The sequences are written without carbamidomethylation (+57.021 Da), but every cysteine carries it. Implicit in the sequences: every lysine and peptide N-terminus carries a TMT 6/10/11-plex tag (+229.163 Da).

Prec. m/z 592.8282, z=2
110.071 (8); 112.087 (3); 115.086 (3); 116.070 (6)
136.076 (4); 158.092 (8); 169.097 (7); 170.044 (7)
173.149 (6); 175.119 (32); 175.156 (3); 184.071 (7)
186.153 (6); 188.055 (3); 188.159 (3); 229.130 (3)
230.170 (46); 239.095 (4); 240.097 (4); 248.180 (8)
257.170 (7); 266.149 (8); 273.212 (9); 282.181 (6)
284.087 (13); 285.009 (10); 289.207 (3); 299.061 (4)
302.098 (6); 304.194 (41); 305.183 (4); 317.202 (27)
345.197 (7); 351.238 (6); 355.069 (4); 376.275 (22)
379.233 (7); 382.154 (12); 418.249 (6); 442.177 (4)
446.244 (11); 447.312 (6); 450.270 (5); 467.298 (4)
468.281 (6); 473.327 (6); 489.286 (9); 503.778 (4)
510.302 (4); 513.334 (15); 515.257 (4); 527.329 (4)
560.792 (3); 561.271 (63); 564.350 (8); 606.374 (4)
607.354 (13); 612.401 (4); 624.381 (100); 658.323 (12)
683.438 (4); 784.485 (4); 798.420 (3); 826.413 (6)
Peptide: SQ(+0.98)DPPALAR
Confidence: 99%
PTMs: deamidation on Q2
Elemental formula: C48[13C]4H86N13[15N]O17
Precursor mass error: +1.6 ppm
Intensity explained: 55%
Protein match: Zinc finger protein 185 (ZNF185, O15231)
Residues: 231-239
Precursor neutral mass: 1183.642 Da
Annotated peaks:
  112.087 Imm-R-NH3
  158.092 y1-NH3
  169.097 PA internal
  175.119 y1
  229.130 y2-NH3
  230.170 whole tag
  266.149 PPA internal
  282.181 PAL internal
  289.207 a1
  317.202 b1
  379.233 PPAL internal
  418.249 a2
  446.244 b2
  450.270 PPALA internal
  510.302 y5-NH3
  527.329 y5
  561.271 b3
  607.354 y6-NH3
  624.381 y6
  658.323 b4
  798.420 a6
  826.413 b6

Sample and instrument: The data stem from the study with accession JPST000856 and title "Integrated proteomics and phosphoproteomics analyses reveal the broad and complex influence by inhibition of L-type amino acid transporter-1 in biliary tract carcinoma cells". The material is from Homo sapiens. Sample details: strain: HuCCT1; material: biliary tract cancer cells; extract: whole proteome. Proteolytic enzyme: trypsin. MS/MS acquired on Q Exactive.